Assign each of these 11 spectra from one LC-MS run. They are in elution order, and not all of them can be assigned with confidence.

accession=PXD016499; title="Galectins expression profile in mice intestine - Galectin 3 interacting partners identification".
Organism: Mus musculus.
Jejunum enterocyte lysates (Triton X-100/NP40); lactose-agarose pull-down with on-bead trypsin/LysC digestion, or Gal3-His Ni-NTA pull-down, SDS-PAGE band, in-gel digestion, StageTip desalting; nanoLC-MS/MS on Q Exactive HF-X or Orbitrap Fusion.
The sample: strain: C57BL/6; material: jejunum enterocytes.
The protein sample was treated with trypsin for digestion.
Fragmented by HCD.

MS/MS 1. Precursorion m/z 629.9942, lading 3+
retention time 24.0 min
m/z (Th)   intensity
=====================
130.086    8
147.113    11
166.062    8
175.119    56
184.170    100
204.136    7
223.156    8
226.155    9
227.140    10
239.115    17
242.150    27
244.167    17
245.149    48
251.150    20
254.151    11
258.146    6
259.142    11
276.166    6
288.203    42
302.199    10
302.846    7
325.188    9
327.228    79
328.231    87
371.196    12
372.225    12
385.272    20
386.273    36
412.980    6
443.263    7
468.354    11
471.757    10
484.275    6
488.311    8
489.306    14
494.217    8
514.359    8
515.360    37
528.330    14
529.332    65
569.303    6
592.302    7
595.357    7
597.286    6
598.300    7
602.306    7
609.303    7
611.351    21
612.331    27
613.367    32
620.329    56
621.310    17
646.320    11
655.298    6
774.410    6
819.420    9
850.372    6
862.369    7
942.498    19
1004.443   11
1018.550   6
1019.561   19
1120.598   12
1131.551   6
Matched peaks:
175.12 → y1
223.16 → a2
251.15 → b2
288.20 → y2
471.76 → y8++
592.30 → y15+++
646.32 → y5
774.41 → y6
819.42 → y14++
942.50 → y8
Top hit: LHSHQLTEPAKDQDLR
Estimated probability: 90%

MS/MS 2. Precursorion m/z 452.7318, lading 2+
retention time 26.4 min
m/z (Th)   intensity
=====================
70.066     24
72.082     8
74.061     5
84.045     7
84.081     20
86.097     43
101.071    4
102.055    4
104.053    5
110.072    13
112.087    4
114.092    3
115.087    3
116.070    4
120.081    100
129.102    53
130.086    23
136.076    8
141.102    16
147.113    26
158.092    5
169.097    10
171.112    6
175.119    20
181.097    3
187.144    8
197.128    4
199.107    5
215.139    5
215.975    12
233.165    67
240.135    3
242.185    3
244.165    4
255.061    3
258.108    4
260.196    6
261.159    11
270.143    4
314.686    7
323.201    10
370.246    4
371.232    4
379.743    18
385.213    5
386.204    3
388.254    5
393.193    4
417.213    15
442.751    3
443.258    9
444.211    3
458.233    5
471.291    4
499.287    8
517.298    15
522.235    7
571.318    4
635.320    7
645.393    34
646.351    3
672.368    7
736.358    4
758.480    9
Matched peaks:
70.07 → imm P
74.06 → imm T
84.05 → imm E-H2O
86.10 → imm L/I
102.06 → imm E
104.05 → imm M
112.09 → imm R-NH3
141.10 → a2
158.09 → y1-NH3
169.10 → b2
175.12 → y1
270.14 → b3
385.21 → y7-CH4SO++
393.19 → y3
417.21 → y7++
458.23 → y4-CH4SO
522.24 → y4
571.32 → y5-CH4SO
635.32 → y5
672.37 → y6-CH4SO
Top hit: APTLEAM[Oxidation]R
Estimated probability: 99%

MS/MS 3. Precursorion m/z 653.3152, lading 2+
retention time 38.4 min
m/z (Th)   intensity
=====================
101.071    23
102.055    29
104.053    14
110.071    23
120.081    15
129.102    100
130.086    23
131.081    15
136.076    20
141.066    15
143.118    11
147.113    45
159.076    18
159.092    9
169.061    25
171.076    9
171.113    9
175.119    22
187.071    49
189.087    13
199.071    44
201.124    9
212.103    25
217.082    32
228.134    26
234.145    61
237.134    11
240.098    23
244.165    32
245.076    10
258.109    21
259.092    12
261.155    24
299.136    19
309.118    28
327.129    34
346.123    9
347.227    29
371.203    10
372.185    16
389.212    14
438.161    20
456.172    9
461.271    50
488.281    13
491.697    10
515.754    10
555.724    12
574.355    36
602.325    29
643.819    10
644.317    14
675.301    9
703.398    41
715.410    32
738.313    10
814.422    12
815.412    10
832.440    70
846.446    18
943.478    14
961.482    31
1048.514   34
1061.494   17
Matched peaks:
102.06 → a1
129.10 → y1-H2O
130.09 → y1-NH3
147.11 → y1
159.08 → a2
169.06 → b2-H2O
187.07 → b2
189.09 → int(SE-CO)
199.07 → int(SE-H2O)
201.12 → int(LS)
217.08 → int(SE)
228.13 → int(IN)
234.15 → y2
240.10 → b3-H2O
258.11 → b3
259.09 → int(EE)
327.13 → b4-H2O
346.12 → int(SEE)
347.23 → y3
456.17 → b5-H2O
461.27 → y4
515.75 → y9-H2O++
574.36 → y5
703.40 → y6
814.42 → y7-H2O
815.41 → y7-NH3
832.44 → y7
943.48 → y8-H2O
961.48 → y8
1048.51 → y9
Top hit: EGASEEEINLSK
Estimated probability: 99%
Looks chimeric with: M[Oxidation]SM[Oxidation]KEVDEQMLNVQNK, charge 3, m/z 652.63; its peaks: y2 261.16, y3 389.21, y4 488.28, y5 602.33, y6 715.41, b6 738.31, y7 846.45

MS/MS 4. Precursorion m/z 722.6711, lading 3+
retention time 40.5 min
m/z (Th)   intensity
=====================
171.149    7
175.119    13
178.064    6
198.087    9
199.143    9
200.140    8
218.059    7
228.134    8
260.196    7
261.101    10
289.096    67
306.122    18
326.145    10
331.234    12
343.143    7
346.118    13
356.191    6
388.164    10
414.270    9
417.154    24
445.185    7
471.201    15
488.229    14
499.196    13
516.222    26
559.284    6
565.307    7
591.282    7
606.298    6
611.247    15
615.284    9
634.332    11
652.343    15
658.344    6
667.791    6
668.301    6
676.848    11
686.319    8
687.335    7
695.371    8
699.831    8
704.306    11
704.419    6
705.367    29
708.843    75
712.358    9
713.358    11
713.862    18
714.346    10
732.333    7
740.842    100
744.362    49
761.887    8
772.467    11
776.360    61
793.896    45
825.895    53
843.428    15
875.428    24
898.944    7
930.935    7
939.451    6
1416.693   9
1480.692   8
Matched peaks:
171.15 → int(VV-CO)
199.14 → int(VV)
200.14 → int(QV-CO)
218.06 → int(GC[Carbamidomethyl])
228.13 → int(QV)
260.20 → y2
261.10 → a3
289.10 → b3
331.23 → y3
346.12 → int(GC[Carbamidomethyl]Q)
388.16 → int(C[Carbamidomethyl]QV)
417.15 → b4
445.19 → int(GC[Carbamidomethyl]QV)
488.23 → a5
499.20 → b5-NH3
516.22 → b5
559.28 → y10-CH4SO++
591.28 → y10++
708.84 → y13-CH4SO++
732.33 → y13-NH3++
740.84 → y13++
744.36 → y14-CH4SO++
772.47 → y7
776.36 → y14++
793.90 → y15-CH4SO++
825.90 → y15++
843.43 → y16-CH4SO++
875.43 → y16++
930.94 → y17-NH3++
939.45 → y17++
Top hit: AGC[Carbamidomethyl]QVVAPSDM[Oxidation]M[Oxidation]DGRVEAIK
Estimated probability: 90%

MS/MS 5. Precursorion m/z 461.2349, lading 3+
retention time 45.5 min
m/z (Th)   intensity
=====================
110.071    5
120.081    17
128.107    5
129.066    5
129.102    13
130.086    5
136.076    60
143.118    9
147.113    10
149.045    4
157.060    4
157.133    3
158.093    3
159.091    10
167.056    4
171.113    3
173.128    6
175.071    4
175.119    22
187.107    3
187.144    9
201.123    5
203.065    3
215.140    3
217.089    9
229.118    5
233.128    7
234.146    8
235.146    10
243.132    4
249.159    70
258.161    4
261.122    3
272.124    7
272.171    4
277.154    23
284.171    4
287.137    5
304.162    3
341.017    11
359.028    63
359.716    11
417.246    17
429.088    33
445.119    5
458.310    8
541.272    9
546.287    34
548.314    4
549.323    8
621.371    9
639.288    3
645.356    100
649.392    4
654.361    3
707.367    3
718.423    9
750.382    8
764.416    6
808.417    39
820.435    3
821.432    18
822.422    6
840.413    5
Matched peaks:
110.07 → imm H
129.10 → y1-H2O
130.09 → y1-NH3
147.11 → y1
159.09 → imm W
284.17 → y2
541.27 → y4
639.29 → b5-H2O
654.36 → y5
840.41 → y7
Top hit: QQWVDAIEQHK
Estimated probability: 90%

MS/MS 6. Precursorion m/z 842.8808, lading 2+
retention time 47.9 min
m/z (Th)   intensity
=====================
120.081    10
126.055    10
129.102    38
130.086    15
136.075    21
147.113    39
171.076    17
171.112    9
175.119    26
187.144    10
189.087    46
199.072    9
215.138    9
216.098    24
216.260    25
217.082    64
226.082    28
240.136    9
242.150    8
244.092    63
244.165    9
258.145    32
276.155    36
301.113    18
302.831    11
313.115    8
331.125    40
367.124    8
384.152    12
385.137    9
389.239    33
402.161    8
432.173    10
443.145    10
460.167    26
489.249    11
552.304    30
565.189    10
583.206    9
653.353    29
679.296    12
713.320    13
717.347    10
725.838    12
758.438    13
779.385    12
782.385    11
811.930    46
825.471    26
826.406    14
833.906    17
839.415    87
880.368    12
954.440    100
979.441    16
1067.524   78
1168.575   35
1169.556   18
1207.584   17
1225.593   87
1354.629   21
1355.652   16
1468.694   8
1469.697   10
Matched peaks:
129.10 → y1-H2O
130.09 → y1-NH3
136.08 → imm Y
147.11 → y1
187.14 → int(TL-CO)
189.09 → a2
199.07 → b2-H2O
215.14 → int(TL)
216.10 → int(EN-CO)
217.08 → b2
226.08 → int(EN-H2O)
244.09 → int(EN)
258.15 → y2-H2O
276.16 → y2
301.11 → int(NEG)
313.12 → b3-H2O
331.13 → b3
389.24 → y3
402.16 → int(NEGT)
432.17 → a4
443.15 → b4-NH3
460.17 → b4
552.30 → y4
653.35 → y5
725.84 → y13-H2O++
782.39 → y6
839.42 → y7
954.44 → y8
1067.52 → y9
1168.58 → y10
1207.58 → y11-H2O
1225.59 → y11
1354.63 → y12
1468.69 → y13
1469.70 → y13 13C
Top hit: SENEGTLDGETYIEK
Estimated probability: 99%

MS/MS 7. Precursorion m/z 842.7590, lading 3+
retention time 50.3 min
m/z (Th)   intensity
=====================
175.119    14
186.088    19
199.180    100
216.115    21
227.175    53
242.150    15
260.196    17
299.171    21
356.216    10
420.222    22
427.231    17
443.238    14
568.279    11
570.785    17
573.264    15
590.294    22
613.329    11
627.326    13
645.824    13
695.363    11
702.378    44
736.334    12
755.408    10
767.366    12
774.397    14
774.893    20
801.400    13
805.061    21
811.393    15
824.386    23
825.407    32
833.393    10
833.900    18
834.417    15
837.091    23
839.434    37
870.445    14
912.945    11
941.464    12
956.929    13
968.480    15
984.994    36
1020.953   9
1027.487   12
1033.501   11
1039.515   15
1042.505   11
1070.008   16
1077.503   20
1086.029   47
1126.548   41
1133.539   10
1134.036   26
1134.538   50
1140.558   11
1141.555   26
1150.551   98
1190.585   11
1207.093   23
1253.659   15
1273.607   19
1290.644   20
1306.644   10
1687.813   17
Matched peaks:
186.09 → int(GQ)
199.18 → a2
227.18 → b2
242.15 → int(QL)
260.20 → y2
356.22 → b3
420.22 → y7++
570.79 → b10++
627.33 → b11++
702.38 → y6
767.37 → y20+++
801.40 → b7
805.06 → y21+++
837.09 → prec-NH3+++
839.43 → y7
912.95 → b16++
941.46 → b17++
968.48 → y8
984.99 → y17++
1033.50 → y18-H2O++
1039.52 → y9
1042.51 → y18++
1070.01 → b19++
1077.50 → y19-NH3++
1086.03 → y19++
1126.55 → y10
1134.04 → b20++
1134.54 → b20++ 13C
1140.56 → b10
1141.56 → y20-H2O++
1150.55 → y20++
1190.59 → b21++
1207.09 → y21++
1253.66 → b11
1273.61 → y11
1687.81 → b15
Top hit: LLESDSRPQNLFSAEHGQEQLK
Estimated probability: 99%

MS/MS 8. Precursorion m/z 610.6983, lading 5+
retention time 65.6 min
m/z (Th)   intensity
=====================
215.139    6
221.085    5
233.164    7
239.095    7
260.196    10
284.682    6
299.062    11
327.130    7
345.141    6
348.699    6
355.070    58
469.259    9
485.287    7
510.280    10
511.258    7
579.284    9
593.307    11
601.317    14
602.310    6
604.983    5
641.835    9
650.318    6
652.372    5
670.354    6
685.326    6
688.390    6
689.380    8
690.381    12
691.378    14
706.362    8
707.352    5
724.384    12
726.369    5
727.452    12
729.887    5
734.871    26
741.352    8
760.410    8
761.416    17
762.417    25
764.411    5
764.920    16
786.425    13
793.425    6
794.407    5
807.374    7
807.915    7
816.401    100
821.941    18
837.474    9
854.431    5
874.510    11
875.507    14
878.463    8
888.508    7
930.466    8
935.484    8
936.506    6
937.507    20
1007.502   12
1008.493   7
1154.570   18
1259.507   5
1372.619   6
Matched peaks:
726.37 → b13-H2O++
854.43 → y6
1008.49 → y8-H2O
Top hit: LDHYEKPELSLGSYEYVATLDYC[Carbamidomethyl]RK
Estimated probability: 60%

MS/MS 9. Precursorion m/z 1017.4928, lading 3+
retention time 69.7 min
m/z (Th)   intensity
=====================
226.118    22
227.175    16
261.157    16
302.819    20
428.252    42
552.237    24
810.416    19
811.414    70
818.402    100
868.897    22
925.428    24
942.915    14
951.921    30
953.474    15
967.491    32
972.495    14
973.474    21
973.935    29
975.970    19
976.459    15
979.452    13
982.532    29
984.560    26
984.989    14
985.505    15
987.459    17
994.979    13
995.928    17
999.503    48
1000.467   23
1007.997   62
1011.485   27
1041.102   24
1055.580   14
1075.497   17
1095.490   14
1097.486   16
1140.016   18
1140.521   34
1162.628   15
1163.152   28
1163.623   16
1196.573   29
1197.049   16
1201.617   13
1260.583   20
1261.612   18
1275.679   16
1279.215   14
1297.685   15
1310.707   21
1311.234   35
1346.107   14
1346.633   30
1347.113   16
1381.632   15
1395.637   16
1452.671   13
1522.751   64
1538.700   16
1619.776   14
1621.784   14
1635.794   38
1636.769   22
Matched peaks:
261.16 → y2
552.24 → b9++
868.90 → b14++
925.43 → b15++
972.50 → y9
975.97 → b16++
1011.49 → prec-H2O+++
1075.50 → b18++
1140.02 → b19++
1140.52 → b19++ 13C
1196.57 → b20++
1201.62 → y11
1260.58 → b21++
1297.69 → y12-NH3
1346.11 → b23++
1395.64 → b24++
1452.67 → b25++
Top hit: TENSDRERDVYEELLTQAEIQGNVNK
Estimated probability: 90%

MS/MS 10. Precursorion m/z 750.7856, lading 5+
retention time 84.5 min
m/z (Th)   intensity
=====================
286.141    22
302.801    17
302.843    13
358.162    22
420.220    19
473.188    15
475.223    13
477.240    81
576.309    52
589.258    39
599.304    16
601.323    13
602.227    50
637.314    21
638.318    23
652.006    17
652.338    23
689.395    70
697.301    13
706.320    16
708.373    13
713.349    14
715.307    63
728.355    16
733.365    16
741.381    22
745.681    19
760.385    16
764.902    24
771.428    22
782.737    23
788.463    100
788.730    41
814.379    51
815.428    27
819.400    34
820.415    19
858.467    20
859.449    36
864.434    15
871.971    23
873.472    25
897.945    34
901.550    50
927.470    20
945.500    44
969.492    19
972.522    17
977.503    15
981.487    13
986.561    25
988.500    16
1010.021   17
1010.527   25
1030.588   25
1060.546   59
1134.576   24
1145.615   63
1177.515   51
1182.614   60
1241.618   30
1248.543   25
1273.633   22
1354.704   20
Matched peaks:
286.14 → b3
637.31 → b13++
706.32 → b7
733.37 → b15-H2O++
764.90 → y13++
771.43 → y6
788.73 → y20+++
815.43 → y14++
819.40 → b8
858.47 → y7
864.43 → y22+++
871.97 → y15++
945.50 → y16++
986.56 → y8
1010.02 → y17++
1010.53 → y17++ 13C
1060.55 → y18++
1182.61 → y20++
1273.63 → b13
Top hit: DGIEPGHIPGSVNIPFTEFLTNEGLEKSPEEIKR
Estimated probability: 90%

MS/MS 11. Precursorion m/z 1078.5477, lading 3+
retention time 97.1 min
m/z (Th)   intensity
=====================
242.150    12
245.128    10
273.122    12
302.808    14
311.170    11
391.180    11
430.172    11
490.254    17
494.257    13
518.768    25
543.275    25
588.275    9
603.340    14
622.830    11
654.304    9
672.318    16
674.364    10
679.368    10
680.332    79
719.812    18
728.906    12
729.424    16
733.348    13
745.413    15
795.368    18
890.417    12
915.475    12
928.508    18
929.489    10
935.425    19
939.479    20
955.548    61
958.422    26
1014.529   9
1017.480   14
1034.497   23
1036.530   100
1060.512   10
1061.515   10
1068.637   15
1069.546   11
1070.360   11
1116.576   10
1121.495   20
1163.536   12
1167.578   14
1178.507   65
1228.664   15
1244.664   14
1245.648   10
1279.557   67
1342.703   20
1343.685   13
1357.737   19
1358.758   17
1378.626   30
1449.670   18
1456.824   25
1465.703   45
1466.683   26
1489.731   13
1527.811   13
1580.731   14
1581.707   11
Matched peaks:
242.15 → b3
245.13 → y2-NH3
622.83 → b12++
679.37 → b13++
680.33 → y6
728.91 → b14++
795.37 → y7
928.51 → b18++
958.42 → y8
1121.50 → y9
1178.51 → y10
1244.66 → b12
1279.56 → y11
1357.74 → b13
1378.63 → y12
1449.67 → y13
1456.82 → b14
Top hit: AGLVGPELHEQLLVAEQAVTGYYDPFSSSR
Estimated probability: 90%
Looks chimeric with: NPVNYFAEVEQM[Oxidation]AFDPSNMPPGIEPSPDK, charge 3, m/z 1079.49; its peaks: b3 311.17, y5 543.28, b5 588.28, y6 672.32, b8 935.43, y9 939.48, b9 1034.50, y10 1036.53, b10 1163.54, y14 1465.70, y15 1580.73